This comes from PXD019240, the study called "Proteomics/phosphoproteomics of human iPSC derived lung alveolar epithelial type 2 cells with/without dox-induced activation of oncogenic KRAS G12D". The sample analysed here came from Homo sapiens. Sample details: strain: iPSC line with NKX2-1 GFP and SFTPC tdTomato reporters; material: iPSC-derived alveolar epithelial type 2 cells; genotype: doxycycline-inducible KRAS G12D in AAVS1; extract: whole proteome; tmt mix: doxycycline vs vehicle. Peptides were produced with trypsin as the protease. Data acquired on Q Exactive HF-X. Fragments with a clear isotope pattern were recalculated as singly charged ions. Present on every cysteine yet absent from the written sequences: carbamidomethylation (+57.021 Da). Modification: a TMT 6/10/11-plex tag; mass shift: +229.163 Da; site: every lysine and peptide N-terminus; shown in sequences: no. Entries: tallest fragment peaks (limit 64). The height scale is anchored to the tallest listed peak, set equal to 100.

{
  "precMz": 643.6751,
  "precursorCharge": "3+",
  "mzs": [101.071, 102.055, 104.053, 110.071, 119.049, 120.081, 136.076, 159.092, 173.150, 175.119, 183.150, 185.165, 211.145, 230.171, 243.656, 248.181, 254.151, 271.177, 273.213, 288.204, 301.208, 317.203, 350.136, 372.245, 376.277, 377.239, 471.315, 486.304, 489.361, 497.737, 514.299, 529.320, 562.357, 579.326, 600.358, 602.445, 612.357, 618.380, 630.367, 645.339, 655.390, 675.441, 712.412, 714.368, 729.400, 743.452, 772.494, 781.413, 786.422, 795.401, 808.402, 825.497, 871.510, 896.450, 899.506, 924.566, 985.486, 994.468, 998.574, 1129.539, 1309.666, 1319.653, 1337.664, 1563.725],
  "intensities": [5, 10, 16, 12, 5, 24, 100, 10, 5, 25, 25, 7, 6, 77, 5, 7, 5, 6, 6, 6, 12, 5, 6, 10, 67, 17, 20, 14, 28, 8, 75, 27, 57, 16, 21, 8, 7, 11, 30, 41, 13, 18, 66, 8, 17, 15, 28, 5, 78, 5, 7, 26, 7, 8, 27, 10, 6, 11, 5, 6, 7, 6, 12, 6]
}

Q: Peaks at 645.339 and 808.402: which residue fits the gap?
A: That is a gap of 163.063, so it matches tyrosine (Y) (residue mass 163.063).

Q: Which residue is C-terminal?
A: K, that is, lysine.

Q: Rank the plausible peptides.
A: FHMYEGYPLWK
P(correct): 99%

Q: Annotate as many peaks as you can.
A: {"Imm-E": 102.055, "Imm-M": 104.053, "Imm-H": 110.071, "Imm-F": 120.081, "Imm-Y": 136.076, "Imm-W": 159.092, "int PL-CO": 183.150, "int PL": 211.145, "whole tag": 230.171, "int YEG": 350.136, "y(1)+": 376.277, "b(1)+": 377.239, "a(2)+": 486.304, "b(6)++": 497.737, "b(2)+": 514.299, "y(2)+": 562.357, "b(3)+": 645.339, "y(3)+": 675.441, "y(4)+": 772.494, "b(4)+": 808.402, "b(6)+": 994.468}

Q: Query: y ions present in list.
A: y1, y2, y3 and y4.

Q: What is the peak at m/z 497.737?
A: The peak at m/z 497.737 is b(6)++: the first 6 residues (FHMYEG), charge 2+.

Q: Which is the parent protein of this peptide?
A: Purine nucleoside phosphorylase (PNP, P00491), residues 85 to 95.